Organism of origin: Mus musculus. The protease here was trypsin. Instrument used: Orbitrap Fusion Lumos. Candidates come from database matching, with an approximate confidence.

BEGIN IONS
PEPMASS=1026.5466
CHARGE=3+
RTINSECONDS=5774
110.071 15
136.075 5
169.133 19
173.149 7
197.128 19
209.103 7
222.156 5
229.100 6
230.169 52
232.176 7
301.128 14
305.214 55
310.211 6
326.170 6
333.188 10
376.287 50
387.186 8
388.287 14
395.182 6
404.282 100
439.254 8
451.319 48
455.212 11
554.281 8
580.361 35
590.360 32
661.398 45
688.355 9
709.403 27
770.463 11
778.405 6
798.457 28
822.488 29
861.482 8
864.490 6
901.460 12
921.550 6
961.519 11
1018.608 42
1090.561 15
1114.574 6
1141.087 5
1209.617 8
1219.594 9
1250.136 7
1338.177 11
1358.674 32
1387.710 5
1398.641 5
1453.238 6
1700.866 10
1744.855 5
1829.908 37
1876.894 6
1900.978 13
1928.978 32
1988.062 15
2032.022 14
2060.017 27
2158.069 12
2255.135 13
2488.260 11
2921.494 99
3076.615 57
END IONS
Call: (tmtpro)-VWAHYEERPVEEVMPVLEEK(tmtpro)
Confidence: firm, 99%
Mods: a TMTpro tag on the N-terminus and a TMTpro tag on K20 | Theoretical neutral mass: 3076.6189 Da | Error: -0.3 ppm | Bonds covered: 17 of 19 | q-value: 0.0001 | Neutral mass: 3076.618 Da | Order taken from the database: P9-E11
Identified fragments:
110.071: imm. H
136.075: imm. Y
169.133: internal PV-28
197.128: internal PV
209.103: internal AH
229.100: internal MP
301.128: internal HY
305.214: cleaved tag
310.211: internal PVL
326.170: internal PVE
376.287: a1
395.182: internal WAH
404.282: b1
439.254: internal PVLE
451.319: y1
455.212: internal PVEE
554.281: internal PVEEV
580.361: y2
590.360: b2
661.398: b3
688.355: b8^2
709.403: y3
770.463: a4
798.457: b4
822.488: y4
921.550: y5
961.519: b5
1018.608: y6
1090.561: b6
1219.594: b7
1358.674: b8-17
1700.866: b11
1829.908: b12
1900.978: a13
1928.978: b13
1988.062: y14
2032.022: a14
2060.017: b14
2488.260: y18